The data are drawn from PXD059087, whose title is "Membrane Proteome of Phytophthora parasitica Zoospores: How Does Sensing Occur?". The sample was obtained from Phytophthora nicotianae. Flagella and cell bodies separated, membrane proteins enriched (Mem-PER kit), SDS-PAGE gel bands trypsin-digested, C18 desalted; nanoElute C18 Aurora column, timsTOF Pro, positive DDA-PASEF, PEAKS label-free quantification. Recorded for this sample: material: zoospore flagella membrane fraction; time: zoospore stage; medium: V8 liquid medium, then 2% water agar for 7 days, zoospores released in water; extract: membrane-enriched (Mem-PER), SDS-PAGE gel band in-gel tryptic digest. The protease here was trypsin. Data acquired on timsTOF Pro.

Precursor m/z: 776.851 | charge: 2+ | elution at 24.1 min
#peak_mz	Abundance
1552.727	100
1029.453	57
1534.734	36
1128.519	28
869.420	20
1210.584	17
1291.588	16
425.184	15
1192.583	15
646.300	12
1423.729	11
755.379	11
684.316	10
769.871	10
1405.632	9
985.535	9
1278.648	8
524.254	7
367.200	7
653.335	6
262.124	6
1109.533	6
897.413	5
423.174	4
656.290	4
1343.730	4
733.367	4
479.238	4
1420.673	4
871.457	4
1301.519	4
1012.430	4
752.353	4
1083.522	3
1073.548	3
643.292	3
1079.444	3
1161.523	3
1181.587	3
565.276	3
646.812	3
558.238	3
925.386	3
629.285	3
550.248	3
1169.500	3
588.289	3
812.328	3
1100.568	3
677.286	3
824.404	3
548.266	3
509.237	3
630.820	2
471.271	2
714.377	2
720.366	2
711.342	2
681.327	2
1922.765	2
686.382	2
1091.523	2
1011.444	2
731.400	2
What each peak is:
y3: 367.200
YVC(cam) internal: 423.174
b3: 425.184
b4: 524.254
y10^2: 646.300
y7: 869.420
y8-18: 1011.444
y8-17: 1012.430
y8: 1029.453
y9: 1128.519
y10: 1291.588
y11: 1405.632
Possible sequences: {"FNYVC(cam)TC(cam)QIYGK": "99%"}
Molecular formula: C69H101N17O20S2
Intensity explained: 34%
Backbone bonds with an ion: 6 of 11
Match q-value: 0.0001